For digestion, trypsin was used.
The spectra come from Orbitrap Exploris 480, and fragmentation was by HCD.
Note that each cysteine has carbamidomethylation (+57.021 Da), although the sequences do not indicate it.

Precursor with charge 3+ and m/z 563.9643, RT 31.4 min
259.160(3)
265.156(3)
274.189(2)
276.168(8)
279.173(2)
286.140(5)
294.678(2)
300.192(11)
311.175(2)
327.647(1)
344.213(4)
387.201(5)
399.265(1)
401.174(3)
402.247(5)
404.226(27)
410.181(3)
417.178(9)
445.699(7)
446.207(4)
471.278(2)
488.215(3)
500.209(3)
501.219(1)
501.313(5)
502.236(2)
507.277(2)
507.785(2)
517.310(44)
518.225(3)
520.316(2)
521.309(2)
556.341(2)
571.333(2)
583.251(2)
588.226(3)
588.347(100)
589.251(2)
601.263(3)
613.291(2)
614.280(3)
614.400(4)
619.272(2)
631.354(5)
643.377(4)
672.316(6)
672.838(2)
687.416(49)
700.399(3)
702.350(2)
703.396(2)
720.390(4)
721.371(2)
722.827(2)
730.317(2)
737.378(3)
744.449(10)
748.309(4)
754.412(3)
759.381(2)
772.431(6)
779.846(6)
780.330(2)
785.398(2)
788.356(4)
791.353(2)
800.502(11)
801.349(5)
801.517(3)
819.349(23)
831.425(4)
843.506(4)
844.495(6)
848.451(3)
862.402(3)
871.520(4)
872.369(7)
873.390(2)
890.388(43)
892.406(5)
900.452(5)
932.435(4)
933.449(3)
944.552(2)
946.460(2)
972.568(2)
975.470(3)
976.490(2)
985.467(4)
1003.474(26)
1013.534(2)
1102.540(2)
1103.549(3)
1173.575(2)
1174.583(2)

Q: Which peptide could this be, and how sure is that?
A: APGFDTTEALVALQTR
Chance of being right: 99%
Close rivals: none

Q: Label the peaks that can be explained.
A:
- y4^2, 259.160
- y2, 276.168
- y5^2, 294.678
- y6^2, 344.213
- y3-NH3, 387.201
- y3, 404.226
- int. PGFD, 417.178
- b5, 488.215
- y4, 517.310
- int. PGFDT, 518.225
- y5, 588.347
- int. PGFDTT, 619.272
- y6, 687.416
- a8, 791.353
- y7, 800.502
- b8-H2O, 801.349
- b8, 819.349
- b9-H2O, 872.369
- b9, 890.388
- b10-H2O, 985.467
- b10, 1003.474
- b11, 1102.540
- b12, 1173.575
- b12 13C, 1174.583

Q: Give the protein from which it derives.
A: Peptidase, M3 (Thimet oligopeptidase) family (MXAN_7104, Q1CWK6), residues 533 to 548.

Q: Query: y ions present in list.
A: y2, y3, y4, y5, y6 and y7.

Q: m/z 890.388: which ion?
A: m/z 890.388 represents b9, namely the first 9 residues (APGFDTTEA), charge 1+.

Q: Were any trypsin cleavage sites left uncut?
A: No.